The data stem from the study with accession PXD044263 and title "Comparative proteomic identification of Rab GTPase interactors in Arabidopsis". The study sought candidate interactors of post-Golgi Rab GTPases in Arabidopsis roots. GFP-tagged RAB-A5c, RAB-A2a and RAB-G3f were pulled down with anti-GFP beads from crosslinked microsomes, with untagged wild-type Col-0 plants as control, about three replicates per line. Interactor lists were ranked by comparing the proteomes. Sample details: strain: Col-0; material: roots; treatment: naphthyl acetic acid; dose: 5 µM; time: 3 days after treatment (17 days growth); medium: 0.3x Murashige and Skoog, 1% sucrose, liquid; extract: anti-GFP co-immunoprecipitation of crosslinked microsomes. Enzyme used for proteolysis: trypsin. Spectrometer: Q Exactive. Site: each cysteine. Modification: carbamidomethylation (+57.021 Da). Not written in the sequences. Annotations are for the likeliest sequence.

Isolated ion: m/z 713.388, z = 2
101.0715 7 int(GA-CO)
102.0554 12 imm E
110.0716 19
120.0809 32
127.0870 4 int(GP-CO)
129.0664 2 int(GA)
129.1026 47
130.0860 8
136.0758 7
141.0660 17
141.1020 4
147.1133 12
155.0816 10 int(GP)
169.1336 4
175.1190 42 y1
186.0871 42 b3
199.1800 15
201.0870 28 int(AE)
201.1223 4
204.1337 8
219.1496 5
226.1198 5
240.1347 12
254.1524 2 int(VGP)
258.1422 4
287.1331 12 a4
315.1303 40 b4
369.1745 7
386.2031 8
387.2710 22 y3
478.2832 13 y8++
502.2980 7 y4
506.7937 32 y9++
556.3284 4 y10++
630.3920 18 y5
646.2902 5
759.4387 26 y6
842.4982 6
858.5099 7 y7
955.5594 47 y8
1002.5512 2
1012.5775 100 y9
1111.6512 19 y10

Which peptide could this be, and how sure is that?
- GGAEVGPVEKDVIR [very strong, 99%]